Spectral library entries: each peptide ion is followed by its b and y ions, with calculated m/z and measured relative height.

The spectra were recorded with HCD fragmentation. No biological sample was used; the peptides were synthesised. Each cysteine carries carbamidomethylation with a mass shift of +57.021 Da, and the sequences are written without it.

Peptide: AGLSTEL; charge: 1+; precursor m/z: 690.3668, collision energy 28
-----
242.150:0.22 b3,
261.145:0.19 y2,
329.182:0.79 b4,
362.192:0.45 y3,
430.230:0.36 b5,
449.224:0.39 y4,
559.272:1.00 b6,
562.308:0.12 y5,
619.330:0.05 y6
-----

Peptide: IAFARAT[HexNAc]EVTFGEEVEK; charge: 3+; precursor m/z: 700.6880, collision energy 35
-----
147.113:0.92 y1,
185.128:0.44 b2,
276.155:1.00 y2,
332.197:0.10 b3,
375.224:0.78 y3,
504.266:0.49 y4,
559.335:0.17 b5,
630.372:0.07 b6,
690.330:0.70 y6,
837.399:0.46 y7,
938.447:0.60 y8,
1037.515:0.19 y9,
1263.658:0.05 b10
-----

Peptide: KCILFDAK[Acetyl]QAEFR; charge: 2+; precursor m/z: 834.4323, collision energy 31
-----
175.119:0.21 y1,
289.133:0.19 b2,
322.187:0.20 y2,
402.217:0.18 b3,
451.230:0.03 y3,
515.301:0.09 b4,
522.267:0.10 y4,
650.326:0.14 y5,
777.396:0.13 b6,
820.431:0.13 y6,
891.468:0.58 y7,
1006.495:0.57 y8,
1153.564:1.00 y9,
1266.648:0.89 y10,
1379.732:0.50 y11,
1539.762:0.33 y12
-----

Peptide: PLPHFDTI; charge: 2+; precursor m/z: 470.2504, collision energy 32
-----
132.102:0.59 y1,
211.144:0.95 b2,
223.132:0.15 b4 2+,
233.150:0.34 y2,
354.179:0.89 b6 2+,
445.256:0.38 b4,
592.324:0.16 b5,
632.304:0.34 y5,
707.351:0.23 b6,
729.357:1.00 y6,
808.399:0.10 b7
-----